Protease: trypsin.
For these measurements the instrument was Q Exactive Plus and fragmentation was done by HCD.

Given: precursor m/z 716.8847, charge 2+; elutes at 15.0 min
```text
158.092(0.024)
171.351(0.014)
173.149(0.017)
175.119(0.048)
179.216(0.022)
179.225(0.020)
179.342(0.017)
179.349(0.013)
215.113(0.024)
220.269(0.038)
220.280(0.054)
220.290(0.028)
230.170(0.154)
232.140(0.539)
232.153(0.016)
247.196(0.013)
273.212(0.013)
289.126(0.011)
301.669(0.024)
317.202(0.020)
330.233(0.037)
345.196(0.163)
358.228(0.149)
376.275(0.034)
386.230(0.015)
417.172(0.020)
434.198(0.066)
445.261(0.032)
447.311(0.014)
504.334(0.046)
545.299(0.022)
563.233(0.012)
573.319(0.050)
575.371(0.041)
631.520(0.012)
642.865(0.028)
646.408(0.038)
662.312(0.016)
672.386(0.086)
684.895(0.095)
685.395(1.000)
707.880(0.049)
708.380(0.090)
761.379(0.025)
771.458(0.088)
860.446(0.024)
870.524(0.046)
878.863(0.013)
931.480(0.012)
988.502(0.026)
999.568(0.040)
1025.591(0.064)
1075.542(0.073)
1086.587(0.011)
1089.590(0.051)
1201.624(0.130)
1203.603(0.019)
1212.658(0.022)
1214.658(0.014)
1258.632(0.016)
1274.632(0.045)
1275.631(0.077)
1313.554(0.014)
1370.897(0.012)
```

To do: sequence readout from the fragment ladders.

Precursor m/z 716.8847 at 2+ works out to 1431.755 Da neutral mass.

Take water plus a proton (19.018) as the start and read the y series from the C-terminus:
y1 175.119: +156.101 = R
y2 232.140: +57.021 = G
y4 434.198: +202.058 = a gap that fits A + M, or D + S (order open)
y6 662.312: +228.114 = a gap that fits D + L/I, or E + V (order open)
y7 761.379: +99.067 = V
y8 860.446: +99.067 = V
y9 931.480: +71.034 = A
y10 988.502: +57.022 = G
y11 1075.542: +87.040 = S
Mass difference, last y ion to MH+: 357.22 = Q with the terminal +229.16

b series from the N-terminal end, starting value H+ (1.007):
b1 358.228: +357.221 = Q with the terminal +229.16
b2 445.261: +87.033 = S
b? 573.319: +128.058 = a gap that fits Q, or A + G (order open)
b? 672.386: +99.067 = V
b? 771.458: +99.072 = V
b? 870.524: +99.066 = V
b? 999.568: +129.044 = E
b? 1086.587: +87.019 = S
b? 1201.624: +115.037 = D
b? 1258.632: +57.008 = G
Gap between the last b ion and the whole peptide (MH+, less water): 156.12 = R

The peptide that matches is (+229.16)-QSGAVVVESDGR, with a calculated mass of 1431.752 Da.

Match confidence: 99%
Annotation:
158.092	y1-NH3
175.119	y1
215.113	y2-NH3
230.170	whole tag
232.140	y2
330.233	a1
358.228	b1
417.172	y4-NH3
434.198	y4
445.261	b2
573.319	b4
662.312	y6
672.386	b5
707.880	precursor-H2O(2+)
761.379	y7
771.458	b6
860.446	y8
870.524	b7
931.480	y9
988.502	y10
999.568	b8
1075.542	y11
1086.587	b9
1201.624	b10
1258.632	b11
Looks chimeric with: (+229.16)-DPM(+15.99)QAAAGAK(+229.16) (2+, m/z 717.40): y1 376.275, y2 447.311, y3 504.334, y4 575.371, y5 646.408, y9 1089.590